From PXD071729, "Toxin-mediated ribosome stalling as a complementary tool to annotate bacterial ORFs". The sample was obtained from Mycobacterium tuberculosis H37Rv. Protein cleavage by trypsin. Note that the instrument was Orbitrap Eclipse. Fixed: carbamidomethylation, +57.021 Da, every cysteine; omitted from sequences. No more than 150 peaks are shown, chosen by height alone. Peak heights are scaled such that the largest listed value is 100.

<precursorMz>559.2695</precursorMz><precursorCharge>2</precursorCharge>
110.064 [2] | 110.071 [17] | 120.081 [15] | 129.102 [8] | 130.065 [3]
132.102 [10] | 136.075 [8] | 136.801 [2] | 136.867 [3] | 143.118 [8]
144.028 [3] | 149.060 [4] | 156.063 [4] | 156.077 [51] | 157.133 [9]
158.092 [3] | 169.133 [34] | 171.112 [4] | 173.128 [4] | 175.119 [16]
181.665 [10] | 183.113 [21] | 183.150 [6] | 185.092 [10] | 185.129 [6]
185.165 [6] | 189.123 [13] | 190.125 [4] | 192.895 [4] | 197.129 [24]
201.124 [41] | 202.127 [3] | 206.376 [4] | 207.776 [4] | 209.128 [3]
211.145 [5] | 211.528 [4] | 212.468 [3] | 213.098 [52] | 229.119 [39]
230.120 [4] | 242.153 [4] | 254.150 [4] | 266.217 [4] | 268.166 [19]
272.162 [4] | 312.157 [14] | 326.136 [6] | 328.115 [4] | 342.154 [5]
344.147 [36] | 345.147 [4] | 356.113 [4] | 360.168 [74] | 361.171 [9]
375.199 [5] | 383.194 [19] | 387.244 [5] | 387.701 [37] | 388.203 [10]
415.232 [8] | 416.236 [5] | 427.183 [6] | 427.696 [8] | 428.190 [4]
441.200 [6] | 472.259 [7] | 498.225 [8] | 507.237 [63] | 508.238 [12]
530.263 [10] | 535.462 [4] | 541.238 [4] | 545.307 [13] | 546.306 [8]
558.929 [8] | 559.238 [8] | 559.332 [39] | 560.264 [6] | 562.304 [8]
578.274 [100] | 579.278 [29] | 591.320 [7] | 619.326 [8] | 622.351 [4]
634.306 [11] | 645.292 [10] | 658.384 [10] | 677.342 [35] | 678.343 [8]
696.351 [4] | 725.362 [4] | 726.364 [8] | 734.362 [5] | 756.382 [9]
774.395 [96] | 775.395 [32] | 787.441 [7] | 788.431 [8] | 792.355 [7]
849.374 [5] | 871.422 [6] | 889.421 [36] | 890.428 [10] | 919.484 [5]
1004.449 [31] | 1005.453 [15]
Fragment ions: y(1) +R at 175.119 | y(7) at 774.395 | y(7)++ at 387.701 | y(8) +D at 889.421 | b(2) +DI at 229.119 | b(3) +D at 344.147 | y(1)-NH3 at 158.092 | b(3)-H2O at 326.136 | a(2) at 201.124 | internal GVP at 254.150 | a(2) isotope at 202.127 | b(2) isotope at 230.120 | b(3) isotope at 345.147 | y(7)++ isotope at 388.203 | y(7) isotope at 775.395 | y(8) isotope at 890.428
Best candidate: DIDAGVPM[+15.9949]QR
Conf.: 0.80
Other contenders: something else (0.20)
Observed mass: 1116.524 Da